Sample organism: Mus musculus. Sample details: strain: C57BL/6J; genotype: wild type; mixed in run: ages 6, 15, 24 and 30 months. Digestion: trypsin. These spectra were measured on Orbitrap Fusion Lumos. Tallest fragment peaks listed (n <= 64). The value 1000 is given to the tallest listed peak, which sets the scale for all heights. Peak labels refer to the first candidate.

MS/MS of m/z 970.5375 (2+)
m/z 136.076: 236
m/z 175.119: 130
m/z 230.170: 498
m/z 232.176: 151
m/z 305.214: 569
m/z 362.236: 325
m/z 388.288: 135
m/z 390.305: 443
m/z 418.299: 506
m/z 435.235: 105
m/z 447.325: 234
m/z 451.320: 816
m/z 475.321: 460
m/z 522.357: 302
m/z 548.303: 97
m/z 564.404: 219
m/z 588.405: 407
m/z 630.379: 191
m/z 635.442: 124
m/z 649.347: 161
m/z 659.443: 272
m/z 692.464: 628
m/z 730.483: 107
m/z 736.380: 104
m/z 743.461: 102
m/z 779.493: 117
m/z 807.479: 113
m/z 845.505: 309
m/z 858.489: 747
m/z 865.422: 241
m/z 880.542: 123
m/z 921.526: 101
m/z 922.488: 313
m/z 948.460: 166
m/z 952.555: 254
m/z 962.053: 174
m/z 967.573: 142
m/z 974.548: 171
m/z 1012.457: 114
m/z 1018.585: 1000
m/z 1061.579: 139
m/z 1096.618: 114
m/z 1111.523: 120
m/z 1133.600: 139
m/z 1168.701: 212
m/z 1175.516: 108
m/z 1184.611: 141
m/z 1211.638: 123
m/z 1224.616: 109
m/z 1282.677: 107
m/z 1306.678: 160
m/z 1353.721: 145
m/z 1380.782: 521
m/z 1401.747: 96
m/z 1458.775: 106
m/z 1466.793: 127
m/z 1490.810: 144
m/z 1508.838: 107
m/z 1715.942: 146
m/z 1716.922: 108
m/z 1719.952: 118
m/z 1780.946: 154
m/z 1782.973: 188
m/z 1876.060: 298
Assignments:
  451.320 y1 +K[TMTpro]
  564.404 y2 +L
  635.442 y3 +A
  692.464 y4 +G
  921.526 y6 +ND
  1018.585 y7 +P
  418.299 b1 +[TMTpro]-I
  922.488 b5
  1458.775 y11-CH4SO
  630.379 b3-CH4SO
  743.461 b4-CH4SO
  858.489 b5-CH4SO
  1184.611 b8-CH4SO
  390.305 a1
  305.214 tag ion
Call: [TMTpro]-IM[Oxidation]ELDPNDGALK[TMTpro] (confident, 99%)
Molecular formula: C72[13C]14H144N16[15N]4O27S; Monoisotopic mass: 1939.0582 Da; Share of listed intensity explained: 40%; Backbone bonds with an ion: 7 of 11; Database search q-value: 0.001; Protein: Cytoplasmic dynein 2 heavy chain 1 (Dync2h1, Q45VK7); Protein's organism: Mus musculus; Residues whose order the peaks leave open: M2-D5, N7-D8